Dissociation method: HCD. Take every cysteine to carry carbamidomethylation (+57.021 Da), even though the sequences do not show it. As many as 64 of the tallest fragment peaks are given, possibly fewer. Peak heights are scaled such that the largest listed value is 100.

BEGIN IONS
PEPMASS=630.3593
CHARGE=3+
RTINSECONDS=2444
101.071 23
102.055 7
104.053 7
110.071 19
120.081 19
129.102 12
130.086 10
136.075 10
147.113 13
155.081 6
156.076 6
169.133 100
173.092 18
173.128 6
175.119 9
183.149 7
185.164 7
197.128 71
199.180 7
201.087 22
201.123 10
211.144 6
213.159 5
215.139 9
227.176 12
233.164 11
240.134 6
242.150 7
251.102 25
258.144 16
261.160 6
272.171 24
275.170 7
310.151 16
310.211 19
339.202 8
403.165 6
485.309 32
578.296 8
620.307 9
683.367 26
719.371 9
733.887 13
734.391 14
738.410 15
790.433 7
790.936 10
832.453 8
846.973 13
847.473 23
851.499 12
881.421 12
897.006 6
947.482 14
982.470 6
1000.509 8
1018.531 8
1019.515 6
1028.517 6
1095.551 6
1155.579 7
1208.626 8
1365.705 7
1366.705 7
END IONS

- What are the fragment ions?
  101.071 is Q immonium, 110.071 is H immonium, 120.081 is F immonium, 129.102 is y(1)-H2O, 130.086 is y(1)-NH3, 147.113 is y(1), 169.133 is a(2), 183.149 is internal-PL-CO, 185.164 is internal-VI-CO, 197.128 is b(2), 199.180 is internal-IL-CO, 211.144 is internal-PL, 213.159 is internal-VI, 215.139 is internal-LT, 227.176 is internal-IL, 242.150 is internal-LQ, 258.144 is y(2)-NH3, 275.170 is y(2), 310.211 is b(3), 339.202 is internal-PLQ, 485.309 is y(4), 578.296 is y(9) 2+, 683.367 is y(11) 2+, 733.887 is y(12) 2+, 734.391 is y(12) 2+ isotope, 790.433 is y(13) 2+, 790.936 is y(13) 2+ isotope, 846.973 is y(14) 2+, 847.473 is y(14) 2+ isotope, 1000.509 is y(8)-H2O, 1018.531 is y(8), 1155.579 is y(9), 1365.705 is y(11), 1366.705 is y(11) isotope

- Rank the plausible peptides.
  PVILTPLHFDRDPLQK
Estimated confidence: 99%